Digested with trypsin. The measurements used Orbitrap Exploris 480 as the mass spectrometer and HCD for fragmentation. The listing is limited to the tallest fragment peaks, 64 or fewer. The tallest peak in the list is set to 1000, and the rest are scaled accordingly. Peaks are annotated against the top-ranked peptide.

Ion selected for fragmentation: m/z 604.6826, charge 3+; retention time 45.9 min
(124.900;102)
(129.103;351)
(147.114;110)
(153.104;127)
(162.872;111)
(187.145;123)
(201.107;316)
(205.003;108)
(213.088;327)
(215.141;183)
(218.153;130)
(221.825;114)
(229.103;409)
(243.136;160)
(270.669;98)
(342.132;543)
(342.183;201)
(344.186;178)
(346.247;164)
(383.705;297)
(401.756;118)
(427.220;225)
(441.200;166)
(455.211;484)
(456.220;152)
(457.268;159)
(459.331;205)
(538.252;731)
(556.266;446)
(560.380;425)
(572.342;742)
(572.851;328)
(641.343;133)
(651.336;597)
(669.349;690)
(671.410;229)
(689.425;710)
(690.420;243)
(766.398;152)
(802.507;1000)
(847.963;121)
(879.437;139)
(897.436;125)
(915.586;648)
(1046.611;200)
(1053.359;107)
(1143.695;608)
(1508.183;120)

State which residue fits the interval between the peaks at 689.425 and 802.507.
The match is leucine or isoleucine (L/I): gap 113.082, residue mass 113.084.

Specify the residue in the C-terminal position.
That is lysine (K).

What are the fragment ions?
802.507: y7
689.425: y6
915.586: y8
129.103: y1-H2O
213.088: b2
671.410: y6-H2O
427.220: PDIT internal
459.331: y4
441.200: b4
457.268: LLTE internal
879.437: b8-H2O
218.153: y2
897.436: b8
401.756: y7++
147.114: y1

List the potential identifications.
DPDITVQQLLTEKIAK
Conf.: fairly confident, 85%